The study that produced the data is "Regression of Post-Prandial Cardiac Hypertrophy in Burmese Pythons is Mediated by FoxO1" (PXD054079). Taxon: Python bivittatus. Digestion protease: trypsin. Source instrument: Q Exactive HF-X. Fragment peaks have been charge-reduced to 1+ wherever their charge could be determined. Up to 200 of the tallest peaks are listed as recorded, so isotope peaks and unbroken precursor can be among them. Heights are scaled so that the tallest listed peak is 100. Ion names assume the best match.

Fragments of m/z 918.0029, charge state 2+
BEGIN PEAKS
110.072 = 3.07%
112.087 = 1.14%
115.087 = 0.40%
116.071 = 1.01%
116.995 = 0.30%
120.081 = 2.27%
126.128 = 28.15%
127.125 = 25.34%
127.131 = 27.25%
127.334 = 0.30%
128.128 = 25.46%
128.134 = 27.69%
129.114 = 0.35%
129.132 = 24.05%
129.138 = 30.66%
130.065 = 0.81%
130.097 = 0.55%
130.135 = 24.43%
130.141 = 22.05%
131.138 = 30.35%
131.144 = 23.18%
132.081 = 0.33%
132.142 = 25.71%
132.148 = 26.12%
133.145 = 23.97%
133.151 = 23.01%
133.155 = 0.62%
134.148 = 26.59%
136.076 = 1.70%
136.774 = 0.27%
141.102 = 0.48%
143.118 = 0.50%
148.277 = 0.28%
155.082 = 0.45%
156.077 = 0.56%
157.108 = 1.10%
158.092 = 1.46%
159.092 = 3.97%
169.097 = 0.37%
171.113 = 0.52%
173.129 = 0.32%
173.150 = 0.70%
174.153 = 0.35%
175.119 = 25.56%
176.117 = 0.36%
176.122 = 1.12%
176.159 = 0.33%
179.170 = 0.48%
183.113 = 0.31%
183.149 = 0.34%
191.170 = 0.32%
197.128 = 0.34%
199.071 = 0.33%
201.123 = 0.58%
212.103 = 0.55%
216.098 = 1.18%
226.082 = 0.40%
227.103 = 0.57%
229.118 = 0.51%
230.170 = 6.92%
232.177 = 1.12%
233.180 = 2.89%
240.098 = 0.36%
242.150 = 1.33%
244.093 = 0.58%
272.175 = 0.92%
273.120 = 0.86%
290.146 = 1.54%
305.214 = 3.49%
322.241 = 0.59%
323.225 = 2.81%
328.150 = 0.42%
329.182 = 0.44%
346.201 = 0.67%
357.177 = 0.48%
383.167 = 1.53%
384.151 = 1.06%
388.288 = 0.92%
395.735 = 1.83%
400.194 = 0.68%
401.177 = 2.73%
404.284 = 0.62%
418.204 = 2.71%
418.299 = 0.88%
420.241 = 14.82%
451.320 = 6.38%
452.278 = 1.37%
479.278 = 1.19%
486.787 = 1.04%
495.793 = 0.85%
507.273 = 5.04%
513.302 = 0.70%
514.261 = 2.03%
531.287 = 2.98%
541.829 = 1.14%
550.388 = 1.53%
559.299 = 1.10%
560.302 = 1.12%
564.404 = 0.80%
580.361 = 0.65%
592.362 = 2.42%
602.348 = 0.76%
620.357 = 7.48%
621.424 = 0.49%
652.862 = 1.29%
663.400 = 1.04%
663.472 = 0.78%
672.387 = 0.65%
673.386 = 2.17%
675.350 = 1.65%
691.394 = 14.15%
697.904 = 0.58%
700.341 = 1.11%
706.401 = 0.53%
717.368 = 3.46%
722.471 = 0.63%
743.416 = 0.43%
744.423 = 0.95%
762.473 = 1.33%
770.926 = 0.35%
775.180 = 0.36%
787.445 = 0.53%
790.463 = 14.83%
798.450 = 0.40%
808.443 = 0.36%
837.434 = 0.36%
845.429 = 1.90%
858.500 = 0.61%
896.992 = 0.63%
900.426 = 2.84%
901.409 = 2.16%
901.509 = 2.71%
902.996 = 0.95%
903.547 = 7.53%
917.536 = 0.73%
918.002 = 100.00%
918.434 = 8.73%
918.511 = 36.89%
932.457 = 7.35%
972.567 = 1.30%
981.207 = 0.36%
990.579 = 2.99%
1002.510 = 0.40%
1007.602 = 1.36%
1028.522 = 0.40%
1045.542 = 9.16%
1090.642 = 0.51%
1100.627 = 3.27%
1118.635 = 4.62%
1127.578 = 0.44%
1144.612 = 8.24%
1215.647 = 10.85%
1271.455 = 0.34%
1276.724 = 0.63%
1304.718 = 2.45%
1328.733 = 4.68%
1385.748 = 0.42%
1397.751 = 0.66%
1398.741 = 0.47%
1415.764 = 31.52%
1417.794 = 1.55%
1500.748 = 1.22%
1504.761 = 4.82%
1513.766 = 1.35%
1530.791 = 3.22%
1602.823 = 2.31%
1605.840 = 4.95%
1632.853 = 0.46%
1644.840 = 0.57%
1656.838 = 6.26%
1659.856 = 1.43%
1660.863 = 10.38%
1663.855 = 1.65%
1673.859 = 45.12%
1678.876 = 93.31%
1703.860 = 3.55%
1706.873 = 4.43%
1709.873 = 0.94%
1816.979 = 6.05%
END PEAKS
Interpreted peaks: 175.12 [y1 +R] | 290.15 [y2 +D] | 418.20 [y3 +Q] | 531.29 [y4 +I] | 717.37 [y5 +W] | 845.43 [y6 +Q] | 932.46 [y7 +S] | 1045.54 [y8 +L] | 1144.61 [y9 +V] | 1215.65 [y10 +A] | 1328.73 [y11 +L] | 1415.76 [y12 +S] | 420.24 [b1 +(tmtpro)-D] | 507.27 [b2 +S] | 620.36 [b3 +L] | 691.39 [b4 +A] | 790.46 [b5 +V] | 903.55 [b6 +L] | 990.58 [b7 +S] | 1118.64 [b8 +Q] | 1304.72 [b9 +W] | 1417.79 [b10 +I] | 157.11 [y1-H2O] | 158.09 [y1-NH3] | 273.12 [y2-NH3] | 400.19 [y3-H2O] | 401.18 [y3-NH3] | 514.26 [y4-NH3] | 700.34 [y5-NH3] | 1028.52 [y8-NH3] | 1127.58 [y9-NH3] | 1397.75 [y12-H2O] | 602.35 [b3-H2O] | 673.39 [b4-H2O] | 972.57 [b7-H2O] | 1100.63 [b8-H2O] | 479.28 [a2] | 592.36 [a3] | 663.40 [a4] | 762.47 [a5] | 1090.64 [a8] | 1276.72 [a9] | 918.00 [precursor(2+)] | 143.12 [internal AV-CO] | 171.11 [internal AV] | 173.13 [internal SL-CO] | 183.11 [internal SL-H2O] | 201.12 [internal SL] | 216.10 [internal SQ] | 242.15 [internal IQ] | 244.09 [internal QD] | 329.18 [internal LSQ] | 357.18 [internal IQD] | 112.09 [imm(R-NH3)] | 129.11 [imm(R)] | 159.09 [imm(W)] | 305.21 [cleaved tag] | 126.13 [tag reporter] | 127.13 [tag reporter] | 127.13 [tag reporter] | 128.13 [tag reporter] | 128.13 [tag reporter] | 129.13 [tag reporter] | 129.14 [tag reporter] | 130.14 [tag reporter] | 130.14 [tag reporter] | 131.14 [tag reporter] | 131.14 [tag reporter] | 132.14 [tag reporter] | 132.15 [tag reporter] | 133.15 [tag reporter] | 133.15 [tag reporter] | 133.16 [tag reporter] | 134.15 [tag reporter] | 176.12 [y1 M+1] | 918.51 [precursor(2+) M+1]
Peptide call: (tmtpro)-DSLAVLSQWIQDR
Match confidence: 0.99
Modified residues: a TMTpro tag on the N-terminus
Formula: C75[13C]7H132N20[15N]2O25
Monoisotopic mass: 1833.9910 Da
Bond coverage: 12 of 12
Taxon: Python bivittatus
Residues whose order the peaks leave open: none